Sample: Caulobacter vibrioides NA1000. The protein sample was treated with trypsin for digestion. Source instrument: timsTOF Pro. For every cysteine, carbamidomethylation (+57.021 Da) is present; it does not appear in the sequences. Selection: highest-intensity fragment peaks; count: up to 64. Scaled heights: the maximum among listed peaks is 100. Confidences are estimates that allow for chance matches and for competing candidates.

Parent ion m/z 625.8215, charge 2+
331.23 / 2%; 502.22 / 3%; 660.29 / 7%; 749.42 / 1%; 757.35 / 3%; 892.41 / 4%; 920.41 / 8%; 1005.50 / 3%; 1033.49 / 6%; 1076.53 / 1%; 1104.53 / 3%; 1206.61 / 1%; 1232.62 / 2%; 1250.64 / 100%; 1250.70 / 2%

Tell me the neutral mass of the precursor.
1249.628 Da, found by subtracting 1.00728 from the m/z and multiplying the difference by 2.

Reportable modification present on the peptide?
No, none to report.

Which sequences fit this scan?
TREDTGPYLAK - almost certain, 99%

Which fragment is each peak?
1250.64 (parent+), 920.41 (b8+), 660.29 (b6+), 1033.49 (b9+), 892.41 (a8+), 1104.53 (b10+), 502.22 (b4+), 1005.50 (a9+), 757.35 (b7+), 331.23 (y3+), 749.42 (y7+), 1076.53 (a10+)

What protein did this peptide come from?
Acetyl ornithine aminotransferase (CCNA_03233, A0A0H3CBV1), residues 353 to 363.